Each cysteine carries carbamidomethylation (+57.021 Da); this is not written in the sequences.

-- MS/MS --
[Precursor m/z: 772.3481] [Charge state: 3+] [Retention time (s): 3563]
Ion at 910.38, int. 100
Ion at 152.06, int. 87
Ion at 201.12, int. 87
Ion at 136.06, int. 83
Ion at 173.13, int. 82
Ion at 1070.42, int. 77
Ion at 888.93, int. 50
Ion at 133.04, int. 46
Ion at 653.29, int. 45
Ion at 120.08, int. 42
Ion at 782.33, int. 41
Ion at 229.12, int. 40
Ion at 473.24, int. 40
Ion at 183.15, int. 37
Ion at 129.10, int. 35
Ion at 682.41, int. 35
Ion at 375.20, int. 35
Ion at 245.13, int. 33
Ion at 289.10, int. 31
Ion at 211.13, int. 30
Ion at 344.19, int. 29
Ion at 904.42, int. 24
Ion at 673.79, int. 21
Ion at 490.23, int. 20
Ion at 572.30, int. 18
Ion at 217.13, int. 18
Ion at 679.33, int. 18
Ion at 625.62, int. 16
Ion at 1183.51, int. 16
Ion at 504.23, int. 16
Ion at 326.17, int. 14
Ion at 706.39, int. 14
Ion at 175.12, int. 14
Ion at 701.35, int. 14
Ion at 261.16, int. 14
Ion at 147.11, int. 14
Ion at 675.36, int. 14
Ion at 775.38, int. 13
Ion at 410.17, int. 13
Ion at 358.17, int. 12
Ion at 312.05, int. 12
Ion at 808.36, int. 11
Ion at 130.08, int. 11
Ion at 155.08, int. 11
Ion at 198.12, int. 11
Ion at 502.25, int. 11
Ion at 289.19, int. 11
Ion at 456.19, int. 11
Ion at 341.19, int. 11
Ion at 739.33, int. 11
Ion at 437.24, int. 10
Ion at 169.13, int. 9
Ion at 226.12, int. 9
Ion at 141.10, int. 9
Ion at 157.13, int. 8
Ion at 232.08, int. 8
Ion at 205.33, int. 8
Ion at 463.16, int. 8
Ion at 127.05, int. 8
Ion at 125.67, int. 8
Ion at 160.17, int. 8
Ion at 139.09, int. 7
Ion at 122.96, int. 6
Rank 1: SIACPFVEVEICGAEYDNNK - confident
Precursor mass error: -0.9 ppm
Share of listed intensity explained: 50%
Bond coverage: 12 of 19
Residues the ladder does not order: S1-I2, A3-V7, V9-E10, G13-A14
Peak annotations: 147.11 is y1 | 261.16 is y2 | 375.20 is y3 | 490.23 is y4 | 653.29 is y5 | 782.33 is y6 | 910.38 is y8 | 1070.42 is y9 | 1183.51 is y10 | 201.12 is b2 | 775.38 is b7 | 904.42 is b8 | 130.08 is y1-NH3 | 358.17 is y3-NH3 | 173.13 is a2 | 289.10 is internal CGA | 344.19 is internal PFV | 473.24 is internal PFVE | 572.30 is internal PFVEV | 701.35 is internal PFVEVE | 120.08 is imm. F | 133.04 is imm. C(cam)

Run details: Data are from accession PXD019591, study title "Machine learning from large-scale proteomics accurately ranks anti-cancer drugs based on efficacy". Sample origin: Homo sapiens. Experimental condition: material: cancer cell line. Digested with trypsin. Measured on Q Exactive Plus.